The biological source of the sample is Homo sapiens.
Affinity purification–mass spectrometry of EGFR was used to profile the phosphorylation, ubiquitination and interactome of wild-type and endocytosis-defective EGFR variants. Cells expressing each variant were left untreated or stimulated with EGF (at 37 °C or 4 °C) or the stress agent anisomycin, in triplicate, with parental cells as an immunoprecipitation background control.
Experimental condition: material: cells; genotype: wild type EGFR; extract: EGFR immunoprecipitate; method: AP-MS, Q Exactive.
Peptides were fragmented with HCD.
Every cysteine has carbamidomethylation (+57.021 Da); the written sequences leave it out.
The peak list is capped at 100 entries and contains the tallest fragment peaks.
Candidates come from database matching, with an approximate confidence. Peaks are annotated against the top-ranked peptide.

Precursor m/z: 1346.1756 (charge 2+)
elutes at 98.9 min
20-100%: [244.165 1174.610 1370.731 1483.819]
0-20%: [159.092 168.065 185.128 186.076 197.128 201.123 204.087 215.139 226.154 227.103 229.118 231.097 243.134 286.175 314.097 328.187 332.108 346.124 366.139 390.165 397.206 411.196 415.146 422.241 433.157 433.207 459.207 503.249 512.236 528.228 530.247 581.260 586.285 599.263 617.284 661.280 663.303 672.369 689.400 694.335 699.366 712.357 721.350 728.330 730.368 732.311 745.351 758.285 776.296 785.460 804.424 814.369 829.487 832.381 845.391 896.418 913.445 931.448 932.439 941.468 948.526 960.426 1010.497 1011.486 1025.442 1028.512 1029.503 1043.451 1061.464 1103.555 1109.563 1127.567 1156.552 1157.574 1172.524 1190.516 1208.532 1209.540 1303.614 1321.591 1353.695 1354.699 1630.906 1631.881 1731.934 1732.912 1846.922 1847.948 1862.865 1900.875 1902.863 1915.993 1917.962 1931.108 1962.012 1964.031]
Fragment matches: 244.165 is y2 +PK; 672.369 is y6; 785.460 is y7 +I; 948.526 is y8 +Y; 1174.610 is y10 +PE; 1370.731 is y12 +PV; 1483.819 is y13 +L; 1630.906 is y14 +F; 1731.934 is y15 +T; 1962.012 is y17 +DD; 185.128 is b2 +AL; 286.175 is b3 +T; 530.247 is b5 +ED; 617.284 is b6 +S; 730.368 is b7 +I; 845.391 is b8 +D; 960.426 is b9 +D; 1061.464 is b10 +T; 1208.532 is b11 +F; 1321.591 is b12 +L; 226.154 is y2-H2O; 1157.574 is y10-NH3; 1353.695 is y12-NH3; 397.206 is b4-H2O; 512.236 is b5-H2O; 599.263 is b6-H2O; 712.357 is b7-H2O; 1043.451 is b10-H2O; 1190.516 is b11-H2O; 1303.614 is b12-H2O; 197.128 is internal-PV; 201.123 is internal-SI; 215.139 is internal-LT; 227.103 is internal-PE; 229.118 is internal-ID; 231.097 is internal-TE; 314.097 is internal-EDS-H2O; 332.108 is internal-EDS; 346.124 is internal-TED; 390.165 is internal-PEY; 433.157 is internal-TEDS; 459.207 is internal-LTED; 503.249 is internal-PEYI; 586.285 is internal-PVPEY; 745.351 is internal-PEYINQ; 1209.540 is b11 iso1; 1354.699 is y12-NH3 iso1
Top hit: ALTEDSIDDTFLPVPEYINQSVPK - 99%
Modified residues: none | Precursor mass error: +1.5 ppm | Bond coverage: 15 of 23 | Species: Homo sapiens | Measured neutral mass: 2690.337 Da | Residues the ladder does not order: A1-L2, E4-D5, P13-V14, P15-E16, N19-V22, P23-K24